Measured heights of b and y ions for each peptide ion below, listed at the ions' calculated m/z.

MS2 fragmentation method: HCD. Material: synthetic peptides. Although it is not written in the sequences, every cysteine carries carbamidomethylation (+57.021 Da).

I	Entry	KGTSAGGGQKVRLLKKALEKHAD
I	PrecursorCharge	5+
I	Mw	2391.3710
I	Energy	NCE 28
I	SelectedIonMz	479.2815
134.045: 17 <y(1)>
205.082: 17 <y(2)>
342.141: 12 <y(3)>
356.685: 4 <y(6)^2+>
374.203: 25 <b(4)>
392.203: 4 <y(7)^2+>
445.241: 17 <b(5)>
470.236: 8 <y(4)>
502.262: 4 <b(6)>
507.647: 8 <y(13)^3+>
537.334: 8 <b(16)^3+>
550.346: 12 <y(14)^3+>
561.013: 4 <b(17)^3+>
593.032: 8 <y(15)^3+>
599.278: 8 <y(5)>
612.039: 17 <y(16)^3+>
631.046: 42 <y(17)^3+>
650.053: 100 <y(18)^3+>
673.732: 17 <y(19)^3+>
702.743: 17 <y(20)^3+>
712.362: 4 <y(6)>
783.400: 8 <y(7)>

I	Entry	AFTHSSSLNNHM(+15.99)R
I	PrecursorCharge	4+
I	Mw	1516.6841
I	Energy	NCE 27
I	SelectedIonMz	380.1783
175.119: 16 <y(1)>
219.113: 14 <b(2)>
230.110: 10 <y(3)^2+>
287.132: 10 <y(4)^2+>
322.154: 25 <y(2)>
344.153: 16 <y(5)^2+>
400.184: 100 <y(10)^3+>
400.695: 14 <y(6)^2+>
433.867: 85 <y(11)^3+>
444.211: 22 <y(7)^2+>
459.213: 26 <y(3)>
473.225: 7 <b(9)^2+>
482.890: 56 <y(12)^3+>
487.727: 25 <y(8)^2+>
531.243: 94 <y(9)^2+>
573.256: 26 <y(4)>
599.773: 32 <y(10)^2+>
687.299: 27 <y(5)>
800.383: 6 <y(6)>
887.415: 3 <y(7)>
974.447: 3 <y(8)>
1061.479: 3 <y(9)>

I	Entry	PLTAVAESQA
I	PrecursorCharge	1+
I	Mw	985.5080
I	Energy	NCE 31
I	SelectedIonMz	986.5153
211.144: 22 <b(2)>
218.114: 4 <y(2)>
305.146: 6 <y(3)>
312.192: 45 <b(3)>
383.229: 100 <b(4)>
482.297: 55 <b(5)>
505.225: 4 <y(5)>
553.334: 26 <b(6)>
682.377: 28 <b(7)>
769.409: 12 <b(8)>
897.468: 8 <b(9)>

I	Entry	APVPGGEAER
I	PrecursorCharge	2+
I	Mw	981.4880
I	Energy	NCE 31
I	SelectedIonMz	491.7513
169.097: 39 <b(2)>
175.119: 4 <y(1)>
268.166: 14 <b(3)>
358.172: 49 <y(7)^2+>
375.199: 2 <y(3)>
407.706: 3 <y(8)^2+>
456.233: 2 <y(9)^2+>
561.263: 2 <y(5)>
618.284: 9 <y(6)>
715.337: 100 <y(7)>
814.405: 10 <y(8)>

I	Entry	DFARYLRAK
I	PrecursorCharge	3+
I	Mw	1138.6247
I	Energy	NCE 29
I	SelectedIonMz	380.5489
147.113: 2 <y(1)>
263.103: 3 <b(2)>
374.251: 3 <y(3)>
403.753: 4 <y(6)^2+>
439.272: 100 <y(7)^2+>
461.748: 3 <b(7)^2+>
487.335: 2 <y(4)>
490.241: 1 <b(4)>
497.267: 1 <b(8)^2+>
512.806: 25 <y(8)^2+>
650.398: 3 <y(5)>

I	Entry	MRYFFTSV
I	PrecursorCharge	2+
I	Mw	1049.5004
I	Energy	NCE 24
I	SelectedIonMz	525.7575
118.086: 32 <y(1)>
205.118: 86 <y(2)>
288.149: 6 <b(2)>
306.166: 14 <y(3)>
373.178: 2 <b(5)^2+>
423.702: 10 <b(6)^2+>
453.234: 7 <y(4)>
467.218: 8 <b(7)^2+>
598.281: 16 <b(4)>
745.349: 45 <b(5)>
763.366: 2 <y(6)>
846.397: 100 <b(6)>
933.429: 57 <b(7)>

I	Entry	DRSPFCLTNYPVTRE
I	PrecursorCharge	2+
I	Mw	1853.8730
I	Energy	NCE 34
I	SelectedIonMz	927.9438
148.060: 5 <y(1)>
272.135: 18 <b(2)>
304.162: 4 <y(2)>
359.167: 15 <b(3)>
405.209: 6 <y(3)>
489.229: 3 <b(8)^2+>
546.251: 2 <b(9)^2+>
601.330: 26 <y(5)>
603.289: 5 <b(5)>
627.782: 7 <b(10)^2+>
748.864: 5 <y(12)^2+>
763.319: 5 <b(6)>
764.394: 11 <y(6)>
792.380: 2 <y(13)^2+>
854.417: 17 <b(14)^2+>
870.430: 100 <y(14)^2+>
876.403: 4 <b(7)>
878.437: 8 <y(7)>
977.451: 6 <b(8)>
979.484: 17 <y(8)>
1091.494: 10 <b(9)>
1092.568: 15 <y(9)>
1252.599: 11 <y(10)>
1254.557: 10 <b(10)>
1399.667: 3 <y(11)>
1496.720: 5 <y(12)>

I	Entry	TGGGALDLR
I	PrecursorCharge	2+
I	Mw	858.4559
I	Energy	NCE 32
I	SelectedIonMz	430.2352
159.076: 43 <b(2)>
175.119: 18 <y(1)>
216.098: 8 <b(3)>
258.661: 2 <y(4)^2+>
273.119: 4 <b(4)>
288.203: 100 <y(2)>
294.179: 2 <y(5)^2+>
344.156: 3 <b(5)>
403.230: 22 <y(3)>
516.314: 24 <y(4)>
587.351: 12 <y(5)>
644.373: 24 <y(6)>
701.394: 59 <y(7)>
758.416: 52 <y(8)>

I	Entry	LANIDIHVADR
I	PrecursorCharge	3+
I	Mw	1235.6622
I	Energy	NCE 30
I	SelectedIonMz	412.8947
175.119: 43 <y(1)>
185.128: 34 <b(2)>
290.146: 5 <y(2)>
299.159: 56 <y(5)^2+>
355.701: 34 <y(6)^2+>
361.183: 48 <y(3)>
413.214: 33 <y(7)^2+>
460.251: 78 <y(4)>
469.756: 31 <y(8)^2+>
526.778: 30 <y(9)^2+>
527.282: 17 <b(5)>
531.783: 2 <b(10)^2+>
562.296: 35 <y(10)^2+>
597.310: 96 <y(5)>
710.394: 44 <y(6)>
825.421: 100 <y(7)>
938.505: 16 <y(8)>

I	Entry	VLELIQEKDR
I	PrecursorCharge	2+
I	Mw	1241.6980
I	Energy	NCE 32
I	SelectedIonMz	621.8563
175.119: 32 <y(1)>
213.160: 95 <b(2)>
290.146: 10 <y(2)>
338.175: 3 <y(5)^2+>
342.202: 76 <b(3)>
394.717: 14 <y(6)^2+>
418.241: 20 <y(3)>
451.259: 31 <y(7)^2+>
455.286: 30 <b(4)>
515.780: 50 <y(8)^2+>
547.283: 30 <y(4)>
568.370: 4 <b(5)>
572.322: 59 <y(9)^2+>
675.342: 95 <y(5)>
788.426: 90 <y(6)>
901.510: 63 <y(7)>
1030.553: 100 <y(8)>
1068.594: 3 <b(9)>
1143.637: 10 <y(9)>

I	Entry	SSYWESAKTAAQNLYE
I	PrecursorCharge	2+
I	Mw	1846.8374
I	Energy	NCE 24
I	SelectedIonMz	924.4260
148.060: 4 <y(1)>
311.124: 89 <y(2)>
338.135: 10 <b(3)>
424.208: 10 <y(3)>
519.267: 2 <y(9)^2+>
524.214: 12 <b(4)>
538.251: 13 <y(4)>
653.257: 16 <b(5)>
655.804: 13 <b(12)^2+>
666.309: 10 <y(5)>
712.826: 84 <b(13)^2+>
737.346: 8 <y(6)>
740.289: 6 <b(6)>
755.862: 13 <y(13)^2+>
769.368: 100 <b(14)^2+>
808.384: 3 <y(7)>
811.326: 8 <b(7)>
837.394: 4 <y(14)^2+>
850.899: 18 <b(15)^2+>
909.431: 4 <y(8)>
939.421: 4 <b(8)>
1037.526: 10 <y(9)>
1040.468: 8 <b(9)>
1108.563: 7 <y(10)>
1111.505: 16 <b(10)>
1182.543: 14 <b(11)>
1195.595: 14 <y(11)>
1310.601: 15 <b(12)>
1324.638: 8 <y(12)>
1424.644: 10 <b(13)>
1510.717: 4 <y(13)>
1537.728: 19 <b(14)>